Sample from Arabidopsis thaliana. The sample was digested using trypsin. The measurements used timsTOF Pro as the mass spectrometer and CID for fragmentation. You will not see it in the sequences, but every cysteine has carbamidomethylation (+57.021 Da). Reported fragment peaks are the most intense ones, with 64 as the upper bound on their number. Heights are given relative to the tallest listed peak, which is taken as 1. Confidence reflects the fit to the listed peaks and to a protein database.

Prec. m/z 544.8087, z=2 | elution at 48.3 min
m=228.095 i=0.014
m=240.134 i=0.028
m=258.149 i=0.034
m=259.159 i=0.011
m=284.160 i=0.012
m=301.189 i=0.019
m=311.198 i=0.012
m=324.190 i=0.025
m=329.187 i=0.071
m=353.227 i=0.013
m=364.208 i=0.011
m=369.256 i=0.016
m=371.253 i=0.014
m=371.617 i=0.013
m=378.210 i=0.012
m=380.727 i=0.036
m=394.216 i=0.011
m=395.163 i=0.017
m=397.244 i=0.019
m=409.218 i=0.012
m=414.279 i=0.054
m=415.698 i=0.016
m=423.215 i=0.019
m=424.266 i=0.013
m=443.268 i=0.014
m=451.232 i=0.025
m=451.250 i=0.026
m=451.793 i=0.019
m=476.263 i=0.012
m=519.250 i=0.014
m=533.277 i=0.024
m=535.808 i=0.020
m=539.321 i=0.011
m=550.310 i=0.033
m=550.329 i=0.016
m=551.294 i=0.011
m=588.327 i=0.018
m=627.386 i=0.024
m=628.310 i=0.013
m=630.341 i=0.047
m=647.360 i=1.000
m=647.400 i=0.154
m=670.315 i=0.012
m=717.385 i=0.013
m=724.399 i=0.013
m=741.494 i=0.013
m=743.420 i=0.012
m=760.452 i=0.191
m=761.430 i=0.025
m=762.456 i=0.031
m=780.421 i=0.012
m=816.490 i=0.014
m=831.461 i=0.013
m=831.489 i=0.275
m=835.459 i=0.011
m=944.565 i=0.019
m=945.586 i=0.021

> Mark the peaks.
b3-18	240.134
b3	258.149
a4	301.189
b4	329.187
y6^2	380.727
b5-18	424.266
y3	451.232
y4-17	533.277
prec-18^2	535.808
b6	539.321
y4	550.310
y5-17	630.341
y5	647.360
y6-17	743.420
y6	760.452
y7	831.461
y8	944.565

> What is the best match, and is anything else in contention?
GSLALPVFER (high)

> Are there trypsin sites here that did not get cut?
Missed sites: 0.

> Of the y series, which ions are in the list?
y3, y4, y5, y6, y7 and y8.

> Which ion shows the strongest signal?
The ion y5 accounts for m/z 647.360: the last 5 residues (PVFER), charge 1+.

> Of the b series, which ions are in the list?
b3, b4 and b6.